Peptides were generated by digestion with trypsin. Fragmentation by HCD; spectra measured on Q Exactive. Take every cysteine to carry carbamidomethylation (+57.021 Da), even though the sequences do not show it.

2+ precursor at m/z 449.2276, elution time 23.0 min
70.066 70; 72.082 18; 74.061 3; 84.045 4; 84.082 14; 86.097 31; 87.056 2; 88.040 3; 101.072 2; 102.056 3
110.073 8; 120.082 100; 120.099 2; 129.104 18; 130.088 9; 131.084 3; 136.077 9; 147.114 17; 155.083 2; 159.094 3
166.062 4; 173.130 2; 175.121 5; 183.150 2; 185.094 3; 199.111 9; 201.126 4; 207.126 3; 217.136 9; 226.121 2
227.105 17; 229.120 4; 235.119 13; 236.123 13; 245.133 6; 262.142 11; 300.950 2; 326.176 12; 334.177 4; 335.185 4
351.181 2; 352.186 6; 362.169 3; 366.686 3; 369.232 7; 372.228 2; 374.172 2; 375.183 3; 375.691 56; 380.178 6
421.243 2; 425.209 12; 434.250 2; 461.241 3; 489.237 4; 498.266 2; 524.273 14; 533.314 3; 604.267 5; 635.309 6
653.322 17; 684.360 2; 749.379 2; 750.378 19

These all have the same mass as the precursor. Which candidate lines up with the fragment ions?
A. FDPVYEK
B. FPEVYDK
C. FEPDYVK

B = FPEVYDK.

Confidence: very high, 99%
Fragment ions:
120.082: imm. F
70.066: imm. P
375.691: y6++
750.378: y6
72.082: imm. V
129.104: y1-H2O
653.322: y5
227.105: int PE
147.114: y1
524.273: y4
84.082: imm. K-NH3
425.209: y3
326.176: int PEV
262.142: y2
130.088: y1-NH3
136.077: imm. Y
217.136: a2
199.111: int PE-CO
635.309: y5-H2O
245.133: b2
604.267: int PEVYD
84.045: imm. E-H2O
201.126: int EV-CO
229.120: int EV
489.237: int PEVY
102.056: imm. E
88.040: imm. D
366.686: y6-H2O++
374.172: b3